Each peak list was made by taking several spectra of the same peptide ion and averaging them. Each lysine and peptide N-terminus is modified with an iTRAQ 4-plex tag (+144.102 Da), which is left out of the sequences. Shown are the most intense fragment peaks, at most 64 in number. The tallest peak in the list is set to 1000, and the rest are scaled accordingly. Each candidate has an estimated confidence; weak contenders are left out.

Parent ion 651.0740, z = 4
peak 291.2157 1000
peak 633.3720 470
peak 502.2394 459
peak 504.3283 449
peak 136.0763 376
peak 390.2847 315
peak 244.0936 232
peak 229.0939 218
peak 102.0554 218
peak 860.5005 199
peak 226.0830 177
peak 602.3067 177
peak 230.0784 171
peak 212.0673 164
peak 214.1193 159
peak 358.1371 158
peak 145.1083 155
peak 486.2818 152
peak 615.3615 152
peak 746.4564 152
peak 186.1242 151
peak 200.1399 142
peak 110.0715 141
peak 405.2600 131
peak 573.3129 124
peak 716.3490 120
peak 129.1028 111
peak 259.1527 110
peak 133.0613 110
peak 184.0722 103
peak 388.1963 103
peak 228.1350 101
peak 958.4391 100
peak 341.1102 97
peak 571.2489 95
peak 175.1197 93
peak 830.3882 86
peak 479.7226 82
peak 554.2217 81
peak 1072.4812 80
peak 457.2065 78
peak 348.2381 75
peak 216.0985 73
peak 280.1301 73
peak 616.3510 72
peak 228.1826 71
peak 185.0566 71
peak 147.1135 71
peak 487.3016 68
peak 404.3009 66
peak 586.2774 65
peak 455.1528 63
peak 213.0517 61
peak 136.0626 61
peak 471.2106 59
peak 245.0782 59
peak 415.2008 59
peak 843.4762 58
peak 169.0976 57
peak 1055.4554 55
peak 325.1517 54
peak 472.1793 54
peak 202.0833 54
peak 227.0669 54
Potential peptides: {"NENVNNENVNNENVNIENVK": "99%"}
Calculated mass: 2600.2670 Da; Matched intensity: 62%; Backbone bonds with an ion: 11 of 19; Order not shown by the fragments: V4-E7, V9-V14
Fragment ions:
y1 291.2157
y2 390.2847
y3 504.3283
y4 633.3720
y5 746.4564
y6 860.5005
b1 259.1527
b2 388.1963
b3 502.2394
b7 958.4391
b8 1072.4812
y3-17 487.3016
y4-18 615.3615
y6-17 843.4762
b8-17 1055.4554
int NV-28 186.1242
int NI-28 200.1399
int NV 214.1193
int EN-28 216.0985
int EN-18 226.0830
int NI 228.1350
int NN 229.0939
int EN 244.0936
int NNE 358.1371
int ENVN 457.2065
int NNEN 472.1793
imm(E) 102.0554
tag ion 145.1083

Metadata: The sample was prepared from Plasmodium falciparum. Fragmented using HCD.